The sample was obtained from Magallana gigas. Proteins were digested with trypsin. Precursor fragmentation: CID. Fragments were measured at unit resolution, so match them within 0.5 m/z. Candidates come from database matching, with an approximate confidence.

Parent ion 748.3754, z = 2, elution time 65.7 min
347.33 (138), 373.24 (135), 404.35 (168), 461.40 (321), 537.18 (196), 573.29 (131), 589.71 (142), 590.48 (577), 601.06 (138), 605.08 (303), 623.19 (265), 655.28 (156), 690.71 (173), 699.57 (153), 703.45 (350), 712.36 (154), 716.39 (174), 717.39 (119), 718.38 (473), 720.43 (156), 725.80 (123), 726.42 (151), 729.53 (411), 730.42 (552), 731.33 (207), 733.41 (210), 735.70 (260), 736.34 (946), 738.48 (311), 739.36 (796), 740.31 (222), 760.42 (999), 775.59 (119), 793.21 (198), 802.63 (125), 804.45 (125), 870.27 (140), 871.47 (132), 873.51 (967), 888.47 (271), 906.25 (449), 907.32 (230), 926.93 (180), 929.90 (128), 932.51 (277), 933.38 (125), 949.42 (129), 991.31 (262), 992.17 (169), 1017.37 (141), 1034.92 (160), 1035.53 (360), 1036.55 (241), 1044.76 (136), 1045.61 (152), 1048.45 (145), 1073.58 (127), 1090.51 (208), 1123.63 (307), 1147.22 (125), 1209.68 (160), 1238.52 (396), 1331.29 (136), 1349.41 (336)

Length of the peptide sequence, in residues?
Length: 13 residues.

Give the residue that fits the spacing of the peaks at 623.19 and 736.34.
The gap comes to 113.15. The residue that fits is leucine or isoleucine (L/I), residue mass 113.08.

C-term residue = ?
Lysine (K)

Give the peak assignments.
347.33 is y3; 461.40 is y4; 590.48 is y5; 703.45 is y6; 760.42 is y7; 873.51 is y8; 1036.55 is y9; 1123.63 is y10; 1238.52 is y11; 373.24 is b3; 623.19 is b5; 736.34 is b6; 793.21 is b7; 1035.53 is b9; 573.29 is y5-NH3; 718.38 is b6-H2O; 888.47 is b8-H2O; 739.36 is precursor-H2O++

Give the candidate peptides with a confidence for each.
AWDSYLGLENTVK (very strong, 99%)

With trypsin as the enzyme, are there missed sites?
No, none.

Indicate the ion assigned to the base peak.
Ion: y7. m/z: 760.42. Corresponds to the last 7 residues (GLENTVK), charge 1+.

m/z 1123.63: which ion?
m/z 1123.63 = y10; the last 10 residues (SYLGLENTVK), charge 1+.